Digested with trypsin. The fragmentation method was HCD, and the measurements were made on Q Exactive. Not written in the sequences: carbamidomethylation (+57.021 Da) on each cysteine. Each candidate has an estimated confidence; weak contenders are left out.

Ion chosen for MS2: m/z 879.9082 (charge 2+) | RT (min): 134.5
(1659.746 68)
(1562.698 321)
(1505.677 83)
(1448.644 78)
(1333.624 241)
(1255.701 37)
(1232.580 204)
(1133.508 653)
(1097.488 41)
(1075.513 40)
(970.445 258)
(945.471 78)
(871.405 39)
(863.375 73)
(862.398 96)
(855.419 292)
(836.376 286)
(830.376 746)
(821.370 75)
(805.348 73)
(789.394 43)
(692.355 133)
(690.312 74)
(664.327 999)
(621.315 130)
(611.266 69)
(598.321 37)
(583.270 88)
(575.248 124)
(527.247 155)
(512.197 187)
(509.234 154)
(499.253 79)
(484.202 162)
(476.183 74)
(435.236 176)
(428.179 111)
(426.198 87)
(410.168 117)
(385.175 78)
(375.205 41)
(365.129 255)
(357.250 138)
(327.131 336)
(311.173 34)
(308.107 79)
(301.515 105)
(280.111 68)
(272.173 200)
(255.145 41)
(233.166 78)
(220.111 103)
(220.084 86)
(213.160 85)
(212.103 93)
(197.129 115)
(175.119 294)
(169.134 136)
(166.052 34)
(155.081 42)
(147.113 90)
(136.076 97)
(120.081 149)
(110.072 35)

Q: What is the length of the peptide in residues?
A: Peptide length = 15 residues.

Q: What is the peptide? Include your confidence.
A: VPGGDTVYDYAWYPR
Confidence in the match: 99%

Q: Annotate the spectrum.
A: 136.076: immonium Y, 155.081: int PG, 169.134: a2, 175.119: y1, 197.129: b2, 212.103: int PGG, 255.145: y2-NH3, 272.173: y2, 311.173: b4, 327.131: int PGGD, 426.198: b5, 428.179: int PGGDT, 435.236: y3, 499.253: a6, 509.234: b6-H2O, 527.247: b6, 621.315: y4, 692.355: y5, 821.370: y14-H2O 2+, 830.376: y14 2+, 855.419: y6, 871.405: p-NH3 2+, 970.445: y7, 1133.508: y8, 1232.580: y9, 1333.624: y10, 1448.644: y11, 1505.677: y12, 1562.698: y13, 1659.746: y14

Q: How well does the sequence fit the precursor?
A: The calculated m/z comes out at 879.9097, for an error of -1.8 ppm.

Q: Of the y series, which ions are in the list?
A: y1, y2, y3, y4, y5, y6, y7, y8, y9, y10, y11, y12, y13 and y14.